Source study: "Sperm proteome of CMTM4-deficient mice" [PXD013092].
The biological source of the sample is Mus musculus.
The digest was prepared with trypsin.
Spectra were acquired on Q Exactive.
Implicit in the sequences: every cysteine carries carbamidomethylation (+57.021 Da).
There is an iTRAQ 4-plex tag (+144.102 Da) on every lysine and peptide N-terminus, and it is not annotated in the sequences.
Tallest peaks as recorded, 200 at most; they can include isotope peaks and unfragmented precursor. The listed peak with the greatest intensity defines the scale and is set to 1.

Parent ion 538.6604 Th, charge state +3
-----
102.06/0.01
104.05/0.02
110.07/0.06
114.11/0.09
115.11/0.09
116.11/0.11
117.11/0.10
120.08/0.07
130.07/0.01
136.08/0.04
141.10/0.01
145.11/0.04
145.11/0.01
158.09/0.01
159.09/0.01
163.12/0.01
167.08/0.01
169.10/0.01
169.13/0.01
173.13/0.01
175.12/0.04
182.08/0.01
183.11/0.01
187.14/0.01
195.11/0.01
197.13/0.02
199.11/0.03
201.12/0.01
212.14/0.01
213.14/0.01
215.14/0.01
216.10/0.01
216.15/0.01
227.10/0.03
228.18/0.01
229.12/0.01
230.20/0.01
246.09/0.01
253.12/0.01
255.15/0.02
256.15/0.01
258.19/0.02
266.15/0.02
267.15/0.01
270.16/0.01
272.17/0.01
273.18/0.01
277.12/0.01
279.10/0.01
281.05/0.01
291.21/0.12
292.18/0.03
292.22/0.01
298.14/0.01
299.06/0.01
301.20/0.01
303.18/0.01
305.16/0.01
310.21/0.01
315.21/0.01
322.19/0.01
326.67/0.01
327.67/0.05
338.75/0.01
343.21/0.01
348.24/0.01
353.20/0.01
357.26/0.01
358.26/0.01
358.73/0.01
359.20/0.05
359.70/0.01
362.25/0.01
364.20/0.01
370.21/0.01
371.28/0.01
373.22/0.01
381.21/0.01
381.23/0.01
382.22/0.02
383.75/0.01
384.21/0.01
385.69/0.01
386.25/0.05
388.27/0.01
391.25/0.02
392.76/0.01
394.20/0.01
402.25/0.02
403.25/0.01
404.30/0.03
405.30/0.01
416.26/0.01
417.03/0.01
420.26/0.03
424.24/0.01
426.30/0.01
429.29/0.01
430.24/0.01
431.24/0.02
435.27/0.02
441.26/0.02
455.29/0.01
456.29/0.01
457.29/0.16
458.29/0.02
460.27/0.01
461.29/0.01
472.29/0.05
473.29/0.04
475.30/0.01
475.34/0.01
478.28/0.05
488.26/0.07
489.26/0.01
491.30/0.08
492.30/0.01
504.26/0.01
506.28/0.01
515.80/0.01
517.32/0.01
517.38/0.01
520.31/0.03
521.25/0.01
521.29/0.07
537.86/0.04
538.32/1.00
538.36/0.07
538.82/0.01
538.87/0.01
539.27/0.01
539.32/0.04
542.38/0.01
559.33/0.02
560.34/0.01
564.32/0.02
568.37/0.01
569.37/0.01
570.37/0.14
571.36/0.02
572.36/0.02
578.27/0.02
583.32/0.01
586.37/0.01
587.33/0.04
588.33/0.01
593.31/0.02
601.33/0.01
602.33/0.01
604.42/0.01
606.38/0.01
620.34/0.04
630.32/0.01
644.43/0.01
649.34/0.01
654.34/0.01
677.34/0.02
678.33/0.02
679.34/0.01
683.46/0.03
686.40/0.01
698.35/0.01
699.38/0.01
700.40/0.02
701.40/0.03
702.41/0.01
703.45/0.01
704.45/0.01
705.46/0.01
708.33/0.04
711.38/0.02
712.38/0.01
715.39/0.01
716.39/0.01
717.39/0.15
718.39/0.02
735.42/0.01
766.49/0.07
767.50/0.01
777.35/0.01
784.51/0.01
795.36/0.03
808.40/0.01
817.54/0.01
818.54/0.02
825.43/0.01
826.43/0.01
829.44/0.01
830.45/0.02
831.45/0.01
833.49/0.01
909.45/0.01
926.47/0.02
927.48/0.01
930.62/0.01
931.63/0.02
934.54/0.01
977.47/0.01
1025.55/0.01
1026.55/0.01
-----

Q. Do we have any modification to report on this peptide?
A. No modification to report.

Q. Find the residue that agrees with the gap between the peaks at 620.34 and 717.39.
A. Spacing 97.05 -> proline (P), residue mass 97.05.

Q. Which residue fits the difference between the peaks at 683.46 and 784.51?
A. Between the peaks lies a gap of 101.05, matching threonine (T), for which the residue mass is 101.05.

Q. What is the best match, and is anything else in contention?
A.
1. AVAALLTIPEAEK 99%

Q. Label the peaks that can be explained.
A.
291.21  y1
420.26  y2
491.30  y3
620.34  y4
717.39  y5
359.20  y5^2
216.15  b1
315.21  b2
386.25  b3
457.29  b4
570.37  b5
683.46  b6
784.51  b7
402.25  y2-H2O
602.33  y4-H2O
699.38  y5-H2O
766.49  b7-H2O
358.26  a3
429.29  a4
542.38  a5
298.14  internal PEA
102.06  E immonium
145.11  intact tag
114.11  tag reporter
115.11  tag reporter
116.11  tag reporter
117.11  tag reporter
292.22  y1 13C
359.70  y5^2 13C
403.25  y2-H2O 13C
458.29  b4 13C
492.30  y3 13C
718.39  y5 13C
767.50  b7-H2O 13C

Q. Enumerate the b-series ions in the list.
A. b1, b2, b3, b4, b5, b6 and b7.

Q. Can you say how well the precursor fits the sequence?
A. From the calculated m/z, 538.6621, an error of -3.1 ppm follows.